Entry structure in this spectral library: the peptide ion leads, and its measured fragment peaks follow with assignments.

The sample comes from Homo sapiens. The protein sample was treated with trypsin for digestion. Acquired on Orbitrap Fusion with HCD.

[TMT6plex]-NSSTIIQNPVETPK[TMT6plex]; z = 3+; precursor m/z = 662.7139
[169.133,28]
[175.118,46]
[185.091,12]
[197.128,15]
[226.260,16]
[230.170,60] = tag ion
[245.123,14]
[287.192,15]
[326.171,11] = internal-PVE
[342.177,62]
[359.203,18]
[376.275,32] = y1
[390.237,11]
[418.232,15]
[473.328,100] = y2
[518.278,11] = b3
[529.309,12]
[574.374,25] = y3
[601.311,16] = b4-H2O
[619.323,65] = b4
[628.376,91]
[653.348,11]
[685.409,15] = y4-H2O
[696.322,89]
[703.419,38] = y4
[714.394,12] = b5-H2O
[732.407,86] = b5
[795.394,13]
[802.493,12] = y5
[845.489,35] = b6
[852.411,68]
[899.542,21] = y6
[937.501,21]
[965.495,31]
[973.555,19] = b7
[1087.593,14] = b8
[1094.520,11]
[1149.561,13]
[1165.566,20]
[1166.565,59]
Estimated probability: 0.99

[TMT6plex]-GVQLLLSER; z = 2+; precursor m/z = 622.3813
[120.080,9]
[158.092,14] = y1-NH3
[175.118,64] = y1
[176.159,7]
[188.159,11]
[226.282,11]
[230.169,100] = tag ion
[248.181,13]
[287.192,17] = b1
[329.233,9]
[358.264,11] = a2
[374.167,9] = y3-NH3
[376.274,25]
[386.253,12]
[391.193,8] = y3
[464.814,8]
[505.320,11]
[514.317,40] = b3
[529.339,7]
[593.362,13]
[599.408,7] = a4
[604.385,7]
[613.871,7] = precursor-NH3++
[617.363,8] = y5
[627.400,50] = b4
[658.394,19]
[705.430,12]
[730.445,7] = y6
[740.485,43] = b5
[777.804,9]
[778.145,9]
[778.469,7]
[853.569,14] = b6
[858.505,12] = y7
[1014.589,12]
[1085.624,36]
[1086.632,36]
[1087.148,7]
[1087.633,41]
[1088.636,44]
Estimated probability: 0.99